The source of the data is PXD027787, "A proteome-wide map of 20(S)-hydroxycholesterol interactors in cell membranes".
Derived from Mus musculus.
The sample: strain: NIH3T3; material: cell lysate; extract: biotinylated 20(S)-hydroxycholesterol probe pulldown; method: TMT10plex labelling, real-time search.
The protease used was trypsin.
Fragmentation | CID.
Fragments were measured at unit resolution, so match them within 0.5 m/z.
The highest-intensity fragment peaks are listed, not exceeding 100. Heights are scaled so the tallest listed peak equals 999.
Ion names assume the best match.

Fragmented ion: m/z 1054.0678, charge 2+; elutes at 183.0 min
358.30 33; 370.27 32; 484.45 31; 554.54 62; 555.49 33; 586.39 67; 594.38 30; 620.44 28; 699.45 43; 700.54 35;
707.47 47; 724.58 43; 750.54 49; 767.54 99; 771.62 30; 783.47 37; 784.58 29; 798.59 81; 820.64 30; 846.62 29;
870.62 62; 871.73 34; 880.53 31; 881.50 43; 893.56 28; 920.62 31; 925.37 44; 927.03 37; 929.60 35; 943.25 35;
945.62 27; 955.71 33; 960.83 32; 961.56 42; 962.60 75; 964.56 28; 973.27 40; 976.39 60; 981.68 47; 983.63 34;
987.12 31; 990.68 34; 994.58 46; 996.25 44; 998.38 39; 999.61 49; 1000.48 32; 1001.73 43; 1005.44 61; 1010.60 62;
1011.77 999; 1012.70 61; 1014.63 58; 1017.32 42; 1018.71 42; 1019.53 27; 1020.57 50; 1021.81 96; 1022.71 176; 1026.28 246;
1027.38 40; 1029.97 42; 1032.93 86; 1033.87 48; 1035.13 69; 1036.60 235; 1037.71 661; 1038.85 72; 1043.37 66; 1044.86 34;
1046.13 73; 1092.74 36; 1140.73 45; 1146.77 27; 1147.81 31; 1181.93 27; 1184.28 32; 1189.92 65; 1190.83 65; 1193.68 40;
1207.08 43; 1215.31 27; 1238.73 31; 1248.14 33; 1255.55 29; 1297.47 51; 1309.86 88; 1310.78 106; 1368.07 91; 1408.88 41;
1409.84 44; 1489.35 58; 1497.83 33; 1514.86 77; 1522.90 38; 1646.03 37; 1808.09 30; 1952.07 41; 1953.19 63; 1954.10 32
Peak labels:
594.38,y3 +MSK[TMT6plex]
707.47,y4 +I
870.62,y5 +Y
999.61,y6 +E
1146.77,y7 +F
1309.86,y8 +Y
1408.88,y9 +V
586.39,b4
699.45,b5 +L
798.59,b6 +V
961.56,b7 +Y
358.30,y1-18
981.68,y6-18
871.73,y5+i
1000.48,y6+i
1409.84,y9+i
Candidate: [TMT6plex]-ANGNLVYFEYIMSK[TMT6plex]
Confidence: highly likely, 90%
Monoisotopic mass: 2106.1225 Da | Mass error: -0.7 ppm | Intensity explained: 11% | Backbone bonds with an ion: 8 of 13 | Protein match: Prolyl 4-hydroxylase subunit alpha-1 (P4ha1, Q60715) | Protein positions: 241-254 | Measured neutral mass: 2106.121 Da | Residues the ladder does not order: A1-N4, M12-K14